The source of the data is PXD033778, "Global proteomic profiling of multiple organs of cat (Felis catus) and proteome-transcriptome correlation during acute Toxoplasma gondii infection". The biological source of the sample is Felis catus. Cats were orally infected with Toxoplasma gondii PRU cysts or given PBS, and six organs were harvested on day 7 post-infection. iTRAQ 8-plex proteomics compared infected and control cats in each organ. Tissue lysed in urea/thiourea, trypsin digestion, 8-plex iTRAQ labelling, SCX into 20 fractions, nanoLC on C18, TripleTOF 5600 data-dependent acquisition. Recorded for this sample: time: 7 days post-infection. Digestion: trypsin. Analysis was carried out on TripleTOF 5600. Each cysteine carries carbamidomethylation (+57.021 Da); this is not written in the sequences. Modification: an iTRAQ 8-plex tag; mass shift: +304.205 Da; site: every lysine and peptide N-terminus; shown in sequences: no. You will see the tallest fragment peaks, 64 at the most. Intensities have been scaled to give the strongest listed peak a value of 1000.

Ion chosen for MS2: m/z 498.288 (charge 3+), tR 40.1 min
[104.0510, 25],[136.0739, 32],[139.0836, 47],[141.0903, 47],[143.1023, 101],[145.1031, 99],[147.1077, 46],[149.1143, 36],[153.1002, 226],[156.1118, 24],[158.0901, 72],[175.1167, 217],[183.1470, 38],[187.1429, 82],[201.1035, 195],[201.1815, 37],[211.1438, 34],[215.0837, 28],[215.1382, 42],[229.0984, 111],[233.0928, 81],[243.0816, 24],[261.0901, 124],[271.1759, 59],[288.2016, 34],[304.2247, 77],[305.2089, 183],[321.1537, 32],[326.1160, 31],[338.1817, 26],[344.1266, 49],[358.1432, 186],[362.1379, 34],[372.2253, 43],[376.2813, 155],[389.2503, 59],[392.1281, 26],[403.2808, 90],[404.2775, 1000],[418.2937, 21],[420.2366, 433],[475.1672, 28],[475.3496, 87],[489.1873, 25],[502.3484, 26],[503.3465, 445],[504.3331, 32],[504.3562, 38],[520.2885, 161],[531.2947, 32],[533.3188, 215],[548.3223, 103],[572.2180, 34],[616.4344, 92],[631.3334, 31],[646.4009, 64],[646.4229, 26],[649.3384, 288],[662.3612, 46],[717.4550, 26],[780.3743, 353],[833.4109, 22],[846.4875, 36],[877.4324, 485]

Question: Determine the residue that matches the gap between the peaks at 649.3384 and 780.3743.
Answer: A gap of 131.0359 fits methionine (M), residue mass 131.0405.

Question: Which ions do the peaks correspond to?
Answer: 175.12: y1, 288.20: y2, 389.25: y3, 520.29: y4, 649.34: y5, 780.37: y6, 877.43: y7, 404.28: b1, 503.35: b2, 616.43: b3, 158.09: y1-NH3, 271.18: y2-NH3, 372.23: y3-NH3, 631.33: y5-H2O, 376.28: a1, 475.35: a2, 183.15: internal LP-CO, 187.14: internal TI-CO, 201.10: internal PM-CO, 211.14: internal LP, 215.08: internal MT-H2O, 215.14: internal TI, 229.10: internal PM, 233.09: internal MT, 261.09: internal ME, 344.13: internal EMT-H2O, 358.14: internal PME, 362.14: internal EMT, 392.13: internal MEM, 104.05: Imm-M

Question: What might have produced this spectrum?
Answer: VVLPMEMTIR
Confidence in the match: 0.99